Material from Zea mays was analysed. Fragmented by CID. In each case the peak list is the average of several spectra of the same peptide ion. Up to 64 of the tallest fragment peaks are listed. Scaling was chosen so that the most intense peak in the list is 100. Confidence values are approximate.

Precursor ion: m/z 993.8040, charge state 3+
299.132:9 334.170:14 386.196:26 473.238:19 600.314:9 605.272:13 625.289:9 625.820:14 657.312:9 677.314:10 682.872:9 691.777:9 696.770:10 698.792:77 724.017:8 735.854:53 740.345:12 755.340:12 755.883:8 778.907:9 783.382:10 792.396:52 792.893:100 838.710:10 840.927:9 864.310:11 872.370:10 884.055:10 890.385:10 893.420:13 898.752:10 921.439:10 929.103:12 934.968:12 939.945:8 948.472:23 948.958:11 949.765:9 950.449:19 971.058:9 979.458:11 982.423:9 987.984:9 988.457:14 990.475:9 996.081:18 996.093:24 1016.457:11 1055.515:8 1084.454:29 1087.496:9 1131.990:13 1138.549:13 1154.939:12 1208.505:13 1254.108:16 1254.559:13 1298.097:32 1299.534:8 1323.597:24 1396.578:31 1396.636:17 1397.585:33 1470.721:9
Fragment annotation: 386.196 y4; 473.238 y5 +S; 872.370 y8 +HMM; 1084.454 y10 +PD; 1299.534 y13 +GAS; 1396.578 y14 +P; 698.792 y14^2; 755.340 y15^2 +I; 1323.597 y26^2; 334.170 b3 +GYI; 1470.721 b14; 735.854 b14^2; 792.396 b15^2 +I; 840.927 b16^2 +P; 948.472 b19^2 +GAS; 1254.108 b24^2; 783.382 b15-18^2; 939.945 b19-17^2; 987.984 b20-18^2; 988.457 b20-17^2; 948.958 b19^2 isotope; 1397.585 y14 isotope
Candidate: GYIPSLTHSQISGEIPGASPDHMMSPVGN (confidence 90%)
Formula: C128H199N35O43S2 | Share of listed intensity explained: 46% | Order not fixed by the main ion series: G1-I3, P4-E14, G17-S19, P20-D21, H22-M24, P26-N29